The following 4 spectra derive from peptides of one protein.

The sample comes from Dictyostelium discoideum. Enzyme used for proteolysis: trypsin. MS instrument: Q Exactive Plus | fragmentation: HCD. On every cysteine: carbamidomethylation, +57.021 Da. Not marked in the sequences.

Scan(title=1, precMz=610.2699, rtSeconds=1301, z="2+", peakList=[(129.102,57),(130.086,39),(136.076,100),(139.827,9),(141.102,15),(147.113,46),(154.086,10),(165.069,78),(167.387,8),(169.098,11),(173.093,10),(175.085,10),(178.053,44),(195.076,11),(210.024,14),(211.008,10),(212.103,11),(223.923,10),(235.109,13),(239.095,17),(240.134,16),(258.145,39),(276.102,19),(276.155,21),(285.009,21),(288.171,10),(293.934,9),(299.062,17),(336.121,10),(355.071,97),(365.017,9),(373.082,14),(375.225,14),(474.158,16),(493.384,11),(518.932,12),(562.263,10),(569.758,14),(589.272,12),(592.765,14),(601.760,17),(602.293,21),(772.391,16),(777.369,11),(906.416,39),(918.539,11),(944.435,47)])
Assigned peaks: y1 +K (147.113), y2 +E (276.155), y3 +V (375.225), y6 +YAY (772.391), y8 +GD (944.435), b2 +M(+15.99)Q (276.102), y1-18 (129.102), y1-17 (130.086), y2-18 (258.145), b2-64 (212.103), precursor-17^2 (601.760), int GDY (336.121), imm(Y) (136.076)
Peptide call: M(+15.99)QGDYAYVEK (near certain)

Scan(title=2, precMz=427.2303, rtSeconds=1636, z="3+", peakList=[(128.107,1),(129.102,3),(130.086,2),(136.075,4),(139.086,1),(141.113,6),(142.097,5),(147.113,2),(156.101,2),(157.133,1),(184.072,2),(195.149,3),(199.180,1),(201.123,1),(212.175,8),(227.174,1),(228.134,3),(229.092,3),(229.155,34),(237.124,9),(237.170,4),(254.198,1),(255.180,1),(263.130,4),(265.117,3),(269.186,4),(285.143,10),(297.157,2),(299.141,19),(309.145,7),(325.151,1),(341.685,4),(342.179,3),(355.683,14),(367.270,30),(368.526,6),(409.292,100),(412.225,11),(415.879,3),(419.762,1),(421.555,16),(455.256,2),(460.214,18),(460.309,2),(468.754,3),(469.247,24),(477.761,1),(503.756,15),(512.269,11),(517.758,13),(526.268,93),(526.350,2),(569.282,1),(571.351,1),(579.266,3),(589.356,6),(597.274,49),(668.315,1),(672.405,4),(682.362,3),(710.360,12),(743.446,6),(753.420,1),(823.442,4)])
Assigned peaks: y2 +PL (229.155), b4 (460.214), b5 +H (597.274), b5^2 (299.141), b6 +I (710.360), b6^2 (355.683), b7 +L (823.442), b7^2 (412.225), b8^2 +N (469.247), b9^2 +N (526.268), b5-18 (579.266), b9-17^2 (517.758), a5 (569.282), a6 (682.362), precursor-17^3 (421.555), int IL-28 (199.180), int IL (227.174), int LN (228.134), int NN (229.092), int LNN (342.179)
Peptide call: TRSDHILNNPL (near certain)

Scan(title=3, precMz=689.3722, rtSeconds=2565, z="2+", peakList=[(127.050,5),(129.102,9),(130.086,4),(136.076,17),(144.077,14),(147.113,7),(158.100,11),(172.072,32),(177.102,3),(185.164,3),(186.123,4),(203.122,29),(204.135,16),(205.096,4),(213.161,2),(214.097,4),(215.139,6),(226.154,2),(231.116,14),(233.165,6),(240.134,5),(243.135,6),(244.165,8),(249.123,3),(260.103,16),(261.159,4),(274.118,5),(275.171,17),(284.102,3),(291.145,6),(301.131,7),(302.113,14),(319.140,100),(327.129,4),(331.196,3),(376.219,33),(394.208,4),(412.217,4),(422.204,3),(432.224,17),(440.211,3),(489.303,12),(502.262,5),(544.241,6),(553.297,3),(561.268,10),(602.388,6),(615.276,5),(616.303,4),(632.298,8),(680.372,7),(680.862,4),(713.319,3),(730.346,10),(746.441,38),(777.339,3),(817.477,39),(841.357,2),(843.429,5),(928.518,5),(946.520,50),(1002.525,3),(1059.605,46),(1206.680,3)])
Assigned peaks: y1 +K (147.113), y2 +G (204.135), y3 +A (275.171), y4 +T (376.219), y5 +L (489.303), y6 +L (602.388), y8 +GS (746.441), y9 +A (817.477), y10 +E (946.520), y11 +L (1059.605), y12 +F (1206.680), b2 +NG (172.072), b3 +F (319.140), b4 +L (432.224), b5 +E (561.268), b6 +A (632.298), b10 (1002.525), y1-18 (129.102), y1-17 (130.086), y2-18 (186.123), y10-18 (928.518), b3-18 (301.131), b3-17 (302.113), b5-17 (544.241), b6-17 (615.276), a2 (144.077), a3 (291.145), precursor-18^2 (680.372), precursor-17^2 (680.862), int GF-28 (177.102), int GF (205.096), int LT (215.139), int FL-28 (233.165), int LE (243.135), int FL (261.159)
Peptide call: NGFLEAGSLLTAGK (near certain)

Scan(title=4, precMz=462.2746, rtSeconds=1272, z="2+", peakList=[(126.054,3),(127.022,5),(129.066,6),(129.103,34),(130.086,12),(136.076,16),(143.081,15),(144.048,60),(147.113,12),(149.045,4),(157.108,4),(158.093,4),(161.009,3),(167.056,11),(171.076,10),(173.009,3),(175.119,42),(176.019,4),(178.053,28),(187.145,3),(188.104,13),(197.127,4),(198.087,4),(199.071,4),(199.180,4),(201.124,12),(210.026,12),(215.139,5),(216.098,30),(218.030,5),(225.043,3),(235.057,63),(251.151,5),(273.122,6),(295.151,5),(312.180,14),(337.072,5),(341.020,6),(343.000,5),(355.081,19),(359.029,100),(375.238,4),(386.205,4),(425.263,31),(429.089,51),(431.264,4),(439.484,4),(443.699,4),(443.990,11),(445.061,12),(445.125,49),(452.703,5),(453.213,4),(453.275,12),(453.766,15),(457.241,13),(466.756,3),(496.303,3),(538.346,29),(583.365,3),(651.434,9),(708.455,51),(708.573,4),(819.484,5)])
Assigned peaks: y1 +R (175.119), y2 +H (312.180), y3 +L (425.263), y4 +I (538.346), y5 +L (651.434), y6 +G (708.455), b2 +NT (216.098), b3 +G (273.122), b4 +L (386.205), y1-18 (157.108), y1-17 (158.093), y2-17 (295.151), b2-18 (198.087), b2-17 (199.071), a2 (188.104), precursor-18^2 (453.275), precursor-17^2 (453.766)
Peptide call: NTGLILHR (near certain)

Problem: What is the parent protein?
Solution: Uncharacterized protein DDB_G0288155 (DDB_G0288155, Q54JC2).

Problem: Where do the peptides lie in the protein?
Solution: NTGLILHR (16-23), MQGDYAYVEK (28-37), NGFLEAGSLLTAGK (158-171), TRSDHILNNPL (236-246).

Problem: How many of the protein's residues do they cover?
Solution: Residue count: 43 covered of 246 total (17%).